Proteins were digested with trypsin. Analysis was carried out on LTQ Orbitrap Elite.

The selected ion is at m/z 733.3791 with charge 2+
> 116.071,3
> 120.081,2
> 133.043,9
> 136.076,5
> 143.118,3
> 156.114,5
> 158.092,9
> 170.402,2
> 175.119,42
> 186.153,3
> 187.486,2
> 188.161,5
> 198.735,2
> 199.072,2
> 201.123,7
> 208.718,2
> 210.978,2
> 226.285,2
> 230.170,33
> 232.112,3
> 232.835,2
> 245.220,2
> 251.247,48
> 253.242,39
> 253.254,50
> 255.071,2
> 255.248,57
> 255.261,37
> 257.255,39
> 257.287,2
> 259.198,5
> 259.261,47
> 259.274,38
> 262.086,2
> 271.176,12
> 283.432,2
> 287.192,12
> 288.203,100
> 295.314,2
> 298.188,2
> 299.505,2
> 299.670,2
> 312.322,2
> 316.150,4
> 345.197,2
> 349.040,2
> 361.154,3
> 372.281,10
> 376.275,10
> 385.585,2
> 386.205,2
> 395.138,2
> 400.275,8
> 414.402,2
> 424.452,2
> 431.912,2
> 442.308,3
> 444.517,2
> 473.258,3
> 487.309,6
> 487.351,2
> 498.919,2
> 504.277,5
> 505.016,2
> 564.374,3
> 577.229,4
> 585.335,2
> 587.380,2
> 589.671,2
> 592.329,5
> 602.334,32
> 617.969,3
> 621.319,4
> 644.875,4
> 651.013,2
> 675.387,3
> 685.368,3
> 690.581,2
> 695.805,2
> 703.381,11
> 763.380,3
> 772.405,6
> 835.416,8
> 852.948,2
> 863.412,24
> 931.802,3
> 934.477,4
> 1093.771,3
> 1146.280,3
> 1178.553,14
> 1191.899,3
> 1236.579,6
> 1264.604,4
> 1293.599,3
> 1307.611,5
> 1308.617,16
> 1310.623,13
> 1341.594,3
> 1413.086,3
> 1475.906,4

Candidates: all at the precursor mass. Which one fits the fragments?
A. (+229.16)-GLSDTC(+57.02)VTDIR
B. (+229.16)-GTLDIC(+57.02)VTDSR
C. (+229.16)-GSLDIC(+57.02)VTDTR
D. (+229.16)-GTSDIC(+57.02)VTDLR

Answer: A
Matched b and y ions: 11 for A, 2 for B, 4 for C and 8 for D.

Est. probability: 0.99
Peak identities: imm C(cam) (133.043), y1-NH3 (158.092), y1 (175.119), intact tag (230.170), a1 (259.198), y2-NH3 (271.176), b1 (287.192), y2 (288.203), int. LSD (316.150), int. TC(+57.02)V (361.154), a2 (372.281), y3-NH3 (386.205), b2 (400.275), b3 (487.309), y4 (504.277), y5-H2O (585.335), b4 (602.334), a5 (675.387), b5-H2O (685.368), b5 (703.381), y6 (763.380), a6 (835.416), b6 (863.412), b9 (1178.553)